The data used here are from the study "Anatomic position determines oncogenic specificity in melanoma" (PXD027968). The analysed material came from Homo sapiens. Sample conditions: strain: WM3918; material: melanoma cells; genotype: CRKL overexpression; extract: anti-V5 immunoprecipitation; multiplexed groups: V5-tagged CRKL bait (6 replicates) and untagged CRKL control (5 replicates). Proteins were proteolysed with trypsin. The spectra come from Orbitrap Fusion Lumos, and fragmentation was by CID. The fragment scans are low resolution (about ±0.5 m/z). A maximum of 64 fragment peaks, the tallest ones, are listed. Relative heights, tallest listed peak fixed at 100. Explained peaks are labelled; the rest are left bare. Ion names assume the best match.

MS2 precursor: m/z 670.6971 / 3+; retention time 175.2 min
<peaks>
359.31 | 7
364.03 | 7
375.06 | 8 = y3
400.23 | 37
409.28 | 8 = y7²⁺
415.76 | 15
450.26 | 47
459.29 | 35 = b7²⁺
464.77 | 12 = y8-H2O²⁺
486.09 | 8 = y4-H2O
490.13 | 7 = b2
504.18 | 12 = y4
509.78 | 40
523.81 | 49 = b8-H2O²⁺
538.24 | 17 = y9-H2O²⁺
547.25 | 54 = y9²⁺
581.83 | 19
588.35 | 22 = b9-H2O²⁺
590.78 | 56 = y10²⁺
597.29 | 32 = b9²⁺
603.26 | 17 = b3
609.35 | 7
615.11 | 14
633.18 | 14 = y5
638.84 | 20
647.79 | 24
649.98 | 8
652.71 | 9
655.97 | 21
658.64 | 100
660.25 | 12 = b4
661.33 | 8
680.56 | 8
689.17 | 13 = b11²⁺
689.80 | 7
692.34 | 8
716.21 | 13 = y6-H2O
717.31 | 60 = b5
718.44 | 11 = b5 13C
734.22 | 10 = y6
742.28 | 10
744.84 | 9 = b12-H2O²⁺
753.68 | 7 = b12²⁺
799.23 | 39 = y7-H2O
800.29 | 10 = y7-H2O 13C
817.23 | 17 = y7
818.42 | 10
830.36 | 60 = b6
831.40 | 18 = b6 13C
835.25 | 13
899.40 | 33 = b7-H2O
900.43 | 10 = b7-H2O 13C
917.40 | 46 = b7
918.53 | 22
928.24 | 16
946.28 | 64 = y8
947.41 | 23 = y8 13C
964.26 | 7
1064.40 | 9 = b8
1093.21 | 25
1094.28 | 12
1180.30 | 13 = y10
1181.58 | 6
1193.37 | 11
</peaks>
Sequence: [TMT6plex]-LFIGGLSFET[Dehydrated]TEESLR, probability 60% / [TMT6plex]-LFIGGLSFE[Dehydrated]TTEESLR, probability 15% / [TMT6plex]-LFIGGLSFETT[Dehydrated]EESLR, probability 10%
Positional isomers that this scan does not fully resolve.
Protein: Heterogeneous nuclear ribonucleoproteins A2/B1 (HNRNPA2B1, P22626)
Protein's organism: Homo sapiens
Precursor neutral mass: 2009.069 Da